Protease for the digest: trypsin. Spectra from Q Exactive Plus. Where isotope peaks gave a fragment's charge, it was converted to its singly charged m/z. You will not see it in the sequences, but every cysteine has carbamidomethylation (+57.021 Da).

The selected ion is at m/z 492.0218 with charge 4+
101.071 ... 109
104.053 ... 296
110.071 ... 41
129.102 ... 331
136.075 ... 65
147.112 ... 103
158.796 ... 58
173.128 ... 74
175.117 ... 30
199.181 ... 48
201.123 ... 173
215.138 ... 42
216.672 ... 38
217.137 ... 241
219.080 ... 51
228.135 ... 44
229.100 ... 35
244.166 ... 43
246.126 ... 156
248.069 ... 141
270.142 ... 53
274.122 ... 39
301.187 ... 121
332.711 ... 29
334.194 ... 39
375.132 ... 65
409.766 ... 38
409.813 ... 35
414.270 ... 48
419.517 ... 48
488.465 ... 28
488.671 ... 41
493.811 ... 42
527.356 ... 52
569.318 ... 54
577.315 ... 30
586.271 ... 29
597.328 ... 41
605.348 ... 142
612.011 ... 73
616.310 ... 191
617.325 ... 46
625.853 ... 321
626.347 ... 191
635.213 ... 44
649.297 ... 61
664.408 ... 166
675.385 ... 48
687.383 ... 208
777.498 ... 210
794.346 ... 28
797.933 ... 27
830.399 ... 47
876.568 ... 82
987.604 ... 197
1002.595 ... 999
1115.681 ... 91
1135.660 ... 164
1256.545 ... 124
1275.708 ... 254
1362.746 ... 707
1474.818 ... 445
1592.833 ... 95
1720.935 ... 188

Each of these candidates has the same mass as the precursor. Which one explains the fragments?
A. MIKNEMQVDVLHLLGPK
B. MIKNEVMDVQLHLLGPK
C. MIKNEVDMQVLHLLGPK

C, that is, MIKNEVDMQVLHLLGPK.

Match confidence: 0.99
Explained peaks:
* 147.112 = y(1)
* 244.166 = y(2)
* 301.187 = y(3)
* 414.270 = y(4)
* 527.356 = y(5)
* 664.408 = y(6)
* 332.711 = y(6)(2+)
* 777.498 = y(7)
* 876.568 = y(8)
* 1135.660 = y(10)
* 625.853 = y(11)(2+)
* 675.385 = y(12)(2+)
* 1592.833 = y(14)
* 1720.935 = y(15)
* 612.011 = y(16)(3+)
* 616.310 = b(5)
* 830.399 = b(7)
* 129.102 = y(1)-18
* 987.604 = y(9)-17
* 617.325 = y(11)-17(2+)
* 586.271 = b(10)-17(2+)
* 217.137 = a(2)
* 375.132 = internal-DMQ
* 101.071 = Imm-Q
* 104.053 = Imm-M
* 110.071 = Imm-H